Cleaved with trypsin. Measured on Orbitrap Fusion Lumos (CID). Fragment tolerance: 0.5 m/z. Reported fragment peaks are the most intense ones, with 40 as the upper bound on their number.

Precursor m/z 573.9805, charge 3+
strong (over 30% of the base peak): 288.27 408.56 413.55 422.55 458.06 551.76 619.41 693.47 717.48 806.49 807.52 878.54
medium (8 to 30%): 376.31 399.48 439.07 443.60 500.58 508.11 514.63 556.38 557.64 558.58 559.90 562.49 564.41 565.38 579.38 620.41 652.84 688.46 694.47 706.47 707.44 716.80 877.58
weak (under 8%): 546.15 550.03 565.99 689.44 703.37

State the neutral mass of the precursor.
Neutral mass: 1718.920 Da; formula: (m/z − 1.00728) × 3.

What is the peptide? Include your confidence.
(+229.16)-FIESHALEFELR (confident)

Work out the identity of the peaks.
y2 288.27, b5++ 422.55, b6++ 458.06, y8++ 508.11, b7++ 514.63, y9++ 551.76, y4 564.41, b3 619.41, b9++ 652.84, b4-H2O 688.46, y5 693.47, b4 706.47, b10++ 716.80, y6 806.49, y7 877.58

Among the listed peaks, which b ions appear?
b3, b4, b5, b6, b7, b9 and b10.